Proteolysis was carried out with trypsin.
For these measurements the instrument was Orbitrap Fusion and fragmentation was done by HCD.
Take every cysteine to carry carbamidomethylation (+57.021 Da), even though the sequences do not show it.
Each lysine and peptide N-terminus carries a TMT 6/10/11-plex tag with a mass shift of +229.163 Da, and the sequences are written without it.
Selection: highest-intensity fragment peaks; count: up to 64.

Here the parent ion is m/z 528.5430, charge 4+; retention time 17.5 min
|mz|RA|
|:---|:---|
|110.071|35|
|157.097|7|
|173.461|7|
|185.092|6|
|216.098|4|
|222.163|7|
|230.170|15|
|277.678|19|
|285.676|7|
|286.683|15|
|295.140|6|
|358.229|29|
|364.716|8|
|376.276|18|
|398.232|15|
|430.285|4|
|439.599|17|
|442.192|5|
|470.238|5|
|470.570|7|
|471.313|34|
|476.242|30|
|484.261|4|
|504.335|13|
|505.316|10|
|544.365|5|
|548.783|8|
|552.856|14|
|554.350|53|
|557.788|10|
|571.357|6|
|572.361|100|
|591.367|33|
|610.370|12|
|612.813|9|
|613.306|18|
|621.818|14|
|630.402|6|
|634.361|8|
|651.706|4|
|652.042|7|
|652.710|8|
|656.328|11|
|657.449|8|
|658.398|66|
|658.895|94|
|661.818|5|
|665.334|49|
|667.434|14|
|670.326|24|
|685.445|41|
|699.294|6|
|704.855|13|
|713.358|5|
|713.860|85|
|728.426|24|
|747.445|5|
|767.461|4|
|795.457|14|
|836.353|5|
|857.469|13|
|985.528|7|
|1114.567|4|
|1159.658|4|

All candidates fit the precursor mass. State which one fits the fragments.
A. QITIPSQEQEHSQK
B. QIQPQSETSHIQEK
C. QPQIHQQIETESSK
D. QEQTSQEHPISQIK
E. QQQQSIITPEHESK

Chosen: A (QITIPSQEQEHSQK). Matching the b and y ions to the spectrum gives 17 for A, 4 for B, 2 for C, 2 for D and 2 for E.

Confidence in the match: very strong
Fragment annotation:
376.276  y1
504.335  y2
591.367  y3
728.426  y4
364.716  y4^2
857.469  y5
985.528  y6
1114.567  y7
557.788  y7^2
621.818  y8^2
665.334  y9^2
713.860  y10^2
476.242  y10^3
358.229  b1
471.313  b2
572.361  b3
685.445  b4
484.261  y6-H2O^2
548.783  y7-H2O^2
612.813  y8-H2O^2
613.306  y8-NH3^2
656.328  y9-H2O^2
704.855  y10-H2O^2
554.350  b3-H2O
667.434  b4-H2O
544.365  a3
657.449  a4
157.097  internal PS-CO
185.092  internal PS
216.098  internal SQ
442.192  internal PSQE
699.294  internal PSQEQE
110.071  immonium H
230.170  cleaved tag
Probably co-isolated: VTVEHPDKLEEK (4+, m/z 528.56): b2 430.285, y2 505.316, y3 634.361, b4 658.398, y4 747.445, b5 795.457